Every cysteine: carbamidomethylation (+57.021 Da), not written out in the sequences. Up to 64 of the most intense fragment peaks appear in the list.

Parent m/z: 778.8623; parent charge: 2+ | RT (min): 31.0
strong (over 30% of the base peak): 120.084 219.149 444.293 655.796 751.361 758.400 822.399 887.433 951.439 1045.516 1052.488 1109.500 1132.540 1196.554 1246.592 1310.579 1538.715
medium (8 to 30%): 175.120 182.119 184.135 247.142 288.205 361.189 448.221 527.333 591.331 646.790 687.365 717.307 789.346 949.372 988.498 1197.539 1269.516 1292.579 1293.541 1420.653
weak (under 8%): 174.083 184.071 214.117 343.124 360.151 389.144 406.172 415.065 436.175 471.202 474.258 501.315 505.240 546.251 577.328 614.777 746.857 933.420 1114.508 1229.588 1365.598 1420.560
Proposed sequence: FVNSGTEACM(ox)GVLR (secure)
Mods: oxidation on M10; Molecular formula: C64H105N19O22S2; Monoisotopic mass: 1555.7123 Da; Precursor mass error: -1.4 ppm; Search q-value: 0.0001; Order not fixed by the main ion series: F1-V2, G11-V12
Labelled peaks:
120.084 → F immonium
175.120 → y1
219.149 → a2
247.142 → b2
288.205 → y2
360.151 → NSGT internal
361.189 → b3
444.293 → y4
448.221 → b4
505.240 → b5
527.333 → y5-CH4SO
546.251 → y10-H2O^2
591.331 → y5
646.790 → y12-H2O^2
655.796 → y12^2
687.365 → y6-CH4SO
751.361 → y6
758.400 → y7-CH4SO
789.346 → b8-NH3
822.399 → y7
933.420 → y8-H2O
949.372 → b9-NH3
951.439 → y8
1045.516 → y10-CH4SO
1052.488 → y9
1109.500 → y10
1132.540 → y11-CH4SO
1196.554 → y11
1246.592 → y12-CH4SO
1269.516 → b12
1292.579 → y12-H2O
1293.541 → y12-NH3
1310.579 → y12
1365.598 → b13-NH3

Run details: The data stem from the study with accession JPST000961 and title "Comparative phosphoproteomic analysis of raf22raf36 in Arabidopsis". Source species: Arabidopsis thaliana. The digestion used trypsin. Data were collected on TripleTOF 5600.